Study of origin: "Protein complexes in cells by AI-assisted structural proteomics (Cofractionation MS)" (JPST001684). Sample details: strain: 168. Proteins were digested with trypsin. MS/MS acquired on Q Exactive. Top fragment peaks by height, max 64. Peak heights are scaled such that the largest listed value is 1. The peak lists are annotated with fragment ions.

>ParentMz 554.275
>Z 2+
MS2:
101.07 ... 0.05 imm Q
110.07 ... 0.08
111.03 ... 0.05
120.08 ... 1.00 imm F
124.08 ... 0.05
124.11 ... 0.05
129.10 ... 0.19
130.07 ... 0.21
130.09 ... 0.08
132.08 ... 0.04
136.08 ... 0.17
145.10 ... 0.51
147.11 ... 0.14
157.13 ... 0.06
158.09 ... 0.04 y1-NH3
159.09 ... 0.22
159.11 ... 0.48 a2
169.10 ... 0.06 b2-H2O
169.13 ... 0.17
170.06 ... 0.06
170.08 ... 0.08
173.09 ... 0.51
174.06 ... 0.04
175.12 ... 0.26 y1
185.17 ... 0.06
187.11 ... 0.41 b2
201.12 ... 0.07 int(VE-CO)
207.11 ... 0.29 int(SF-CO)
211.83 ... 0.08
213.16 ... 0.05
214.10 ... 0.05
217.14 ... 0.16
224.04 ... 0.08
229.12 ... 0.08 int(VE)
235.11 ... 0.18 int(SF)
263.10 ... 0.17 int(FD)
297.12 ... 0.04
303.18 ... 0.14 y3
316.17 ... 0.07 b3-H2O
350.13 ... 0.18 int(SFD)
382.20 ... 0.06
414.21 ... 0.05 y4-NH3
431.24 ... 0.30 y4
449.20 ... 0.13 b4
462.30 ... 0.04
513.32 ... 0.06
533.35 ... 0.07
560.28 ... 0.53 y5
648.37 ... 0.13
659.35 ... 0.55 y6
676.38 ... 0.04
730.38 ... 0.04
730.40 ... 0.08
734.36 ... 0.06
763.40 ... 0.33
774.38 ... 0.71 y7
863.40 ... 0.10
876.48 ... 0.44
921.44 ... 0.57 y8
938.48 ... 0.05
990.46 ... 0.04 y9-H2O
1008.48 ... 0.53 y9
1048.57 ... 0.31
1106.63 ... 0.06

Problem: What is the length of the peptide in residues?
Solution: Peptide length = 10 residues.

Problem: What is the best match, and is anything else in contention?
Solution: VSFDVEQGAR
P(correct): 99%

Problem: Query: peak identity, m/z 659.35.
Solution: Peak at m/z 659.35, assigned y6: the last 6 residues (VEQGAR), charge 1+.

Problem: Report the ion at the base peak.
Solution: Peak at m/z 120.08, assigned imm F: the immonium ion of phenylalanine.

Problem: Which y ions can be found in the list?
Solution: y1, y3, y4, y5, y6, y7, y8 and y9.